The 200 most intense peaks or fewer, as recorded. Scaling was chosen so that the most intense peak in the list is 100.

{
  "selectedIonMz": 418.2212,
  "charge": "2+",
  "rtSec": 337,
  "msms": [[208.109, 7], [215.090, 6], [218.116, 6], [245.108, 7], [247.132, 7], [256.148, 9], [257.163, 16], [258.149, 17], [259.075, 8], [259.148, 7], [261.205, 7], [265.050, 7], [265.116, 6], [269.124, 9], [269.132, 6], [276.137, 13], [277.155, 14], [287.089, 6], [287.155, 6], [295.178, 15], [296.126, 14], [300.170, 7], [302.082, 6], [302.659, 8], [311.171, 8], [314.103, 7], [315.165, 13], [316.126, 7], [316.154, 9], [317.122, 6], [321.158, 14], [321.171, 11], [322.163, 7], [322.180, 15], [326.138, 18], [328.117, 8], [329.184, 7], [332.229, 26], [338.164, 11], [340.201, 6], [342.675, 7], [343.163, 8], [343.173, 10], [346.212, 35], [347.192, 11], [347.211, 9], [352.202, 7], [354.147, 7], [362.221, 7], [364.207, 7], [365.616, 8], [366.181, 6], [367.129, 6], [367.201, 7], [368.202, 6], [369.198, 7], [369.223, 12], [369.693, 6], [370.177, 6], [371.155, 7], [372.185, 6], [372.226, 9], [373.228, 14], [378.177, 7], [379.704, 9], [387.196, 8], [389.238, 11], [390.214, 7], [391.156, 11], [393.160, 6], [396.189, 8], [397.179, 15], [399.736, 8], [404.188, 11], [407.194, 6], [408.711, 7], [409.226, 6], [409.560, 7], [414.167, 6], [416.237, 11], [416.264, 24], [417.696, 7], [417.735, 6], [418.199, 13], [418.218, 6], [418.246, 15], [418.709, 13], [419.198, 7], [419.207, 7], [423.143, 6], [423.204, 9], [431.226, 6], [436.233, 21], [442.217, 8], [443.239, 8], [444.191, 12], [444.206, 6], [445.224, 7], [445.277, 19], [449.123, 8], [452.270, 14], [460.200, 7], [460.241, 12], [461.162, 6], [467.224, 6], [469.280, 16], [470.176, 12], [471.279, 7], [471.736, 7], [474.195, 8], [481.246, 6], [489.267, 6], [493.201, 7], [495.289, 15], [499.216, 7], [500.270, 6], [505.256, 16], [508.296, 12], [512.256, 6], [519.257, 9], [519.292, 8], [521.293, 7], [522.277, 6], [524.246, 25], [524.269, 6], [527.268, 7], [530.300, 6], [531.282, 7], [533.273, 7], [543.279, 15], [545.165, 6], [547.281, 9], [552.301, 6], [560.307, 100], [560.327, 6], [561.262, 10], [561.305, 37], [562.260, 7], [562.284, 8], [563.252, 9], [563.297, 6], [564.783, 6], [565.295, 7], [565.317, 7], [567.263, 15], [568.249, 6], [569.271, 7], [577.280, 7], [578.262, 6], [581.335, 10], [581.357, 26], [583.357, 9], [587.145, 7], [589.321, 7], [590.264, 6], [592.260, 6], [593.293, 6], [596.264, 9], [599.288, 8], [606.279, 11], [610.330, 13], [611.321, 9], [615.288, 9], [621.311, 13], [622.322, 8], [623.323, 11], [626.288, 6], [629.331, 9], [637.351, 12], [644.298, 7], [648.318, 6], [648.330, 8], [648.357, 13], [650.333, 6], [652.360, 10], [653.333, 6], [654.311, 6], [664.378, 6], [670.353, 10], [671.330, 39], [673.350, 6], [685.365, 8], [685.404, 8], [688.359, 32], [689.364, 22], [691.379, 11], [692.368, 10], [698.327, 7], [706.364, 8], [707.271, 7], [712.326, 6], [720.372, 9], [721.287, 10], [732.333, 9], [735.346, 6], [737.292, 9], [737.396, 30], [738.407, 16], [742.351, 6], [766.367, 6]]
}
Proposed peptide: FQDVAQK (probable, 95%)
PTMs: none; Formula: C37H58N10O12; Monoisotopic mass: 834.4236 Da; Error: +5.1 ppm; Intensity explained: 18%; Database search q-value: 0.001; Measured neutral mass: 834.428 Da; Order taken from the database: Q6-K7
Fragment matches:
560.31  y5
671.33  y6-NH3
346.21  y3
688.36  y6
689.36  y6 13C
445.28  y4
258.15  y2-NH3
257.16  y2-H2O
543.28  y5-NH3
276.14  b2
391.16  b3
561.26  b5
670.35  y6-H2O
343.16  internal QDV
329.18  y3-NH3
562.26  b5 13C
533.27  a5
418.22  parent^2

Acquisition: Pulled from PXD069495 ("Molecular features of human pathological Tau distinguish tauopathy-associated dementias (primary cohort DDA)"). The sample comes from Homo sapiens. Conditions of this sample: material: cerebral cortex; clinical group: chronic traumatic encephalopathy; extract: sarkosyl-insoluble fraction. Enzyme: trypsin. Data were collected on timsTOF Pro.